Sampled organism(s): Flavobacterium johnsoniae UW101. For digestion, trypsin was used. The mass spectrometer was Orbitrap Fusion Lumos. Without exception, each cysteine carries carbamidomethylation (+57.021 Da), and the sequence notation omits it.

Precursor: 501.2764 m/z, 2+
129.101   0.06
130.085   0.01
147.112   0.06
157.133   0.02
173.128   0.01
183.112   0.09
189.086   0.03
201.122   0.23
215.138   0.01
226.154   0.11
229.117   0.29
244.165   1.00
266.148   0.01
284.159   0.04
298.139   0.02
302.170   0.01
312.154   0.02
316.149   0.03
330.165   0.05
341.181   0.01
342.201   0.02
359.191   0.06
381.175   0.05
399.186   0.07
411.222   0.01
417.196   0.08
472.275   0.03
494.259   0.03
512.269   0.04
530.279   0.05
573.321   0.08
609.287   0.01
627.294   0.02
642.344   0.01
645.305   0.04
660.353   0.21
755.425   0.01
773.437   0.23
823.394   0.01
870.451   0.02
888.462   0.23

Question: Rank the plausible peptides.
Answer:
* IDLSTLDPK (high, 99%)

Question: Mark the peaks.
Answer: 244.165 = y2; 229.117 = b2; 773.437 = y7; 888.462 = y8; 201.122 = a2; 660.353 = y6; 226.154 = y2-H2O; 573.321 = y5; 417.196 = internal-DLST; 147.112 = y1; 129.101 = y1-H2O; 359.191 = y3; 530.279 = b5; 330.165 = internal-TLD; 284.159 = internal-LST-H2O; 512.269 = b5-H2O; 472.275 = y4; 316.149 = internal-DLS; 189.086 = internal-ST; 342.201 = b3; 870.451 = y8-H2O; 298.139 = internal-DLS-H2O; 312.154 = internal-TLD-H2O; 642.344 = y6-H2O; 302.170 = internal-LST; 411.222 = b4-H2O; 215.138 = internal-TL; 755.425 = y7-H2O; 130.085 = y1-NH3; 341.181 = y3-H2O

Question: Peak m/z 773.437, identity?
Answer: The signal at m/z 773.437 corresponds to y7, namely the last 7 residues (LSTLDPK), charge 1+.

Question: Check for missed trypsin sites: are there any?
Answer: Missed cleavages: none.

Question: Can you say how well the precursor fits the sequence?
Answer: That is an error of -5.8 ppm, since the calculated m/z is 501.2793.